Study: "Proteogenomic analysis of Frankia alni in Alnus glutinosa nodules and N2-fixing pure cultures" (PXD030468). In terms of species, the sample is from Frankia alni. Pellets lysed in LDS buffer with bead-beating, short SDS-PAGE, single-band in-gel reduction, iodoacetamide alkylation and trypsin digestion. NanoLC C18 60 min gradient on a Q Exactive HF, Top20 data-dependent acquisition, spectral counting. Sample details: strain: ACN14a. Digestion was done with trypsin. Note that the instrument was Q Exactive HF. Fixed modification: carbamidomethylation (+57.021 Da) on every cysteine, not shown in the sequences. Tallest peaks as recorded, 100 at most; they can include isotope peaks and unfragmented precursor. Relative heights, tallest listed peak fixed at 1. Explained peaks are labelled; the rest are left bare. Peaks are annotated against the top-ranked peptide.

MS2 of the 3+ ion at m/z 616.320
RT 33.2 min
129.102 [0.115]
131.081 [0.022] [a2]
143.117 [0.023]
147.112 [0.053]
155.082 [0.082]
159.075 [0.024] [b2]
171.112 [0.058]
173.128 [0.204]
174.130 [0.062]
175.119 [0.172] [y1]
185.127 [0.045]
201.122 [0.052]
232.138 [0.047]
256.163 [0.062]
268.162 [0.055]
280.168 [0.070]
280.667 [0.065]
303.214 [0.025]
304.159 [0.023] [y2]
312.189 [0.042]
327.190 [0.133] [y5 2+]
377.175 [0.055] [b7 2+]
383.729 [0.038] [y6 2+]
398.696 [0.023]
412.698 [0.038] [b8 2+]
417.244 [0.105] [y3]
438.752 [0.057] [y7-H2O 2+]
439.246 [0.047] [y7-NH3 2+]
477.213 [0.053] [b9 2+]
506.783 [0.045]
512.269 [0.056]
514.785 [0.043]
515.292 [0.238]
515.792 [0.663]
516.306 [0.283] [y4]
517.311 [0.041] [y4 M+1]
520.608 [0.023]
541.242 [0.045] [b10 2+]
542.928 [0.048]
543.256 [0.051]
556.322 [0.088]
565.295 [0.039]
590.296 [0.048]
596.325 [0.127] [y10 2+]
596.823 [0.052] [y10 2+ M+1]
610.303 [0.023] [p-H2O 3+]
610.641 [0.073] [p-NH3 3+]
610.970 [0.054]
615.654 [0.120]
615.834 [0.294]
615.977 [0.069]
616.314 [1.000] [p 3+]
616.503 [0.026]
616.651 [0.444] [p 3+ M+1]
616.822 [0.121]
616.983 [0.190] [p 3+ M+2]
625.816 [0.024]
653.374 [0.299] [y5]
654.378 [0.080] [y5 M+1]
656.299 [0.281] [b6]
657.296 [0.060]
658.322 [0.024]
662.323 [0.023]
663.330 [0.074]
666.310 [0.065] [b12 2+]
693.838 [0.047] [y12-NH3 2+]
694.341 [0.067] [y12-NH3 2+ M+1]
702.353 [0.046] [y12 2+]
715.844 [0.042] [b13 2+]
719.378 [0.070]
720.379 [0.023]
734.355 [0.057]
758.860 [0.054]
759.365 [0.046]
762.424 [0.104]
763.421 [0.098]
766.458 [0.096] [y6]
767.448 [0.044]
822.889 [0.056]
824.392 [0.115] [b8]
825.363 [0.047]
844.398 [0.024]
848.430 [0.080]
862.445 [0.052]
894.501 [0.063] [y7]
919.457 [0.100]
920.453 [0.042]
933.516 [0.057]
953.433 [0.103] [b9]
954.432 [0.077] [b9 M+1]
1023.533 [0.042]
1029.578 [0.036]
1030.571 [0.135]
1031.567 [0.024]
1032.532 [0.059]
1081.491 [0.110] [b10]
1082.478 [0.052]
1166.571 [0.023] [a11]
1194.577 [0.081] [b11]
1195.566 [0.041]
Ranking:
* SAERPDPAEQLHVLER, 0.99
PTMs: none
Formula: C78H127N25O27
Calculated mass: 1845.9333 Da
Cleavages seen: 12 of 15
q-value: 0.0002
Species: Frankia alni
Residues whose order the peaks leave open: S1-A2, E3-R4, P5-D6